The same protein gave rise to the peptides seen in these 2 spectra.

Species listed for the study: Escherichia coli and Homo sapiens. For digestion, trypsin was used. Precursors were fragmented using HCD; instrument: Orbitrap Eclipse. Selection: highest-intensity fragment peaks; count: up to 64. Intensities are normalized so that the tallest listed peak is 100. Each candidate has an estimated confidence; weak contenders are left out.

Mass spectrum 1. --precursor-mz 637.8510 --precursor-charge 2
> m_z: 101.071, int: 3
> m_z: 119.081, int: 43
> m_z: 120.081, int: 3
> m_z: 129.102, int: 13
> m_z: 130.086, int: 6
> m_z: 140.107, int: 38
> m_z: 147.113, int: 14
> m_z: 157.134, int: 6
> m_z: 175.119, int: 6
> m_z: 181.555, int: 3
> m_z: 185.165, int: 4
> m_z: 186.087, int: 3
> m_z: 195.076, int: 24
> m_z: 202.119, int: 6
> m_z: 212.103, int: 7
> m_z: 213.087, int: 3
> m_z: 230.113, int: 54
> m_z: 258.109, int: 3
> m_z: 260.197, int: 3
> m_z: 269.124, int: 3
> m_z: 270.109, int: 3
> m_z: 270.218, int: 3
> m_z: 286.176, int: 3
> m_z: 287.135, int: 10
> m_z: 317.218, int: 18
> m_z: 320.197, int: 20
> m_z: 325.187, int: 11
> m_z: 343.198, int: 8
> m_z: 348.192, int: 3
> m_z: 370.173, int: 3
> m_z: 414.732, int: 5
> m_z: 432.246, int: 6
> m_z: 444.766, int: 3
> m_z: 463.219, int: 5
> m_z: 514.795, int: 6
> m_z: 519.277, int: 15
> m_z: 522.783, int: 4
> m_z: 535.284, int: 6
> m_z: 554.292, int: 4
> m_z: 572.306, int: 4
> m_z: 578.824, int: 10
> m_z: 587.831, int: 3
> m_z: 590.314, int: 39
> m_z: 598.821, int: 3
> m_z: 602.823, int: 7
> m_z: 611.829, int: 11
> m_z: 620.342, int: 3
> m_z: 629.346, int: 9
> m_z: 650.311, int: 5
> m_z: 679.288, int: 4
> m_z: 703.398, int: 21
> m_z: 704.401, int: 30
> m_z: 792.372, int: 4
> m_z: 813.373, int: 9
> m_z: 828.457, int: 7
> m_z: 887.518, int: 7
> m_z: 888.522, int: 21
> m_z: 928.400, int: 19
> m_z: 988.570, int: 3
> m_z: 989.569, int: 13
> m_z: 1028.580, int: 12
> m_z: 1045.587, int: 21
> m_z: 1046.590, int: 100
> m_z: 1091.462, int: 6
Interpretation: TQGTK[+56.0262]IASDGLK
P(correct): 90%
Annotated peaks: 101.071 Imm-Q; 129.102 y1-H2O; 130.086 y1-NH3; 147.113 y1; 202.119 a2; 212.103 b2-H2O; 213.087 b2-NH3; 230.113 b2; 260.197 y2; 269.124 b3-H2O; 270.109 b3-NH3; 287.135 b3; 317.218 y3; 343.198 b6 2+; 370.173 b4-H2O; 432.246 y4; 519.277 y5; 554.292 b5-H2O; 572.306 b5; 590.314 y6; 703.398 y7; 887.518 y8; 988.570 y9; 1045.587 y10

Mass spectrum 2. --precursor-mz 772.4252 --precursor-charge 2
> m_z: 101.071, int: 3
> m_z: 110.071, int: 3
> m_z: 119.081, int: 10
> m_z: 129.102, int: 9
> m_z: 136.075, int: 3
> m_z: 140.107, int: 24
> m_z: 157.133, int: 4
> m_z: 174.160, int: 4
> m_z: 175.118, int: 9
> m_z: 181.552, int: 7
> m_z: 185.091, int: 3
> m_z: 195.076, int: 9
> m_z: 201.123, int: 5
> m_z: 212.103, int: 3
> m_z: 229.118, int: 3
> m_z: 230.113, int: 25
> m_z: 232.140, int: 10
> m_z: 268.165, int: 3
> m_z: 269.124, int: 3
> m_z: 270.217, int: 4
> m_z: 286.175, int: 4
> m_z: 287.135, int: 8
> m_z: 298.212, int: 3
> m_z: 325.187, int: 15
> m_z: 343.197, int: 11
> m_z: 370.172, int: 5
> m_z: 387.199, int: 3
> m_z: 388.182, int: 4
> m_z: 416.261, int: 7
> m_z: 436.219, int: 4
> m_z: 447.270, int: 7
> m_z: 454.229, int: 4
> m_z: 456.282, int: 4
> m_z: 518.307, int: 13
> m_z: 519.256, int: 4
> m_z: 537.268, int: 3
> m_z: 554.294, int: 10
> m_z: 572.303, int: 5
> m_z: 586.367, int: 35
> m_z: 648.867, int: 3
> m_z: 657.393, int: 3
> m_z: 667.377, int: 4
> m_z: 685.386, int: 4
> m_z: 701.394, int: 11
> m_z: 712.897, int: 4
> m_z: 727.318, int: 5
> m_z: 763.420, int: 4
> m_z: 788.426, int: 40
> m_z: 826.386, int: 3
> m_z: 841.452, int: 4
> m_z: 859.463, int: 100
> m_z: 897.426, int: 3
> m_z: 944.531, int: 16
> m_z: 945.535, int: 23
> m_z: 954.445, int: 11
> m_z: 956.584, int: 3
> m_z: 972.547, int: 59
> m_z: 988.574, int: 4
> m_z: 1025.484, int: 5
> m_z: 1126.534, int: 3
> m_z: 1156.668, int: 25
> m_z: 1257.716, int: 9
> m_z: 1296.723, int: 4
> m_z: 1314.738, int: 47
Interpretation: TQGTK[+56.0262]IASDGLK[+56.0262]GR
P(correct): 90%
Annotated peaks: 101.071 Imm-Q; 175.118 y1; 212.103 b2-H2O; 230.113 b2; 232.140 y2; 268.165 int. TK[+56.0262]-H2O; 269.124 b3-H2O; 270.217 int. K[+56.0262]I-CO; 286.175 int. TK[+56.0262]; 287.135 b3; 298.212 int. K[+56.0262]I; 325.187 int. GTK[+56.0262]-H2O; 343.197 int. GTK[+56.0262]; 370.172 b4-H2O; 388.182 b4; 416.261 y3; 456.282 int. GTK[+56.0262]I; 554.294 b5-H2O; 572.303 b5; 586.367 y5; 648.867 y12-H2O 2+; 657.393 a6; 667.377 b6-H2O; 685.386 b6; 701.394 y6; 712.897 y13-H2O 2+; 763.420 parent-H2O 2+; 788.426 y7; 841.452 y8-H2O; 859.463 y8; 972.547 y9; 1156.668 y10; 1257.716 y11; 1296.723 y12-H2O; 1314.738 y12

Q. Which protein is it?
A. Small ribosomal subunit protein eS1 (RPS3A, P61247, Homo sapiens).

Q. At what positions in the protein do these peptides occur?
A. TQGTKIASDGLK (52-63), TQGTKIASDGLKGR (52-65).

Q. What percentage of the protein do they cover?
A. The covered part amounts to 14 of 264 residues (5%).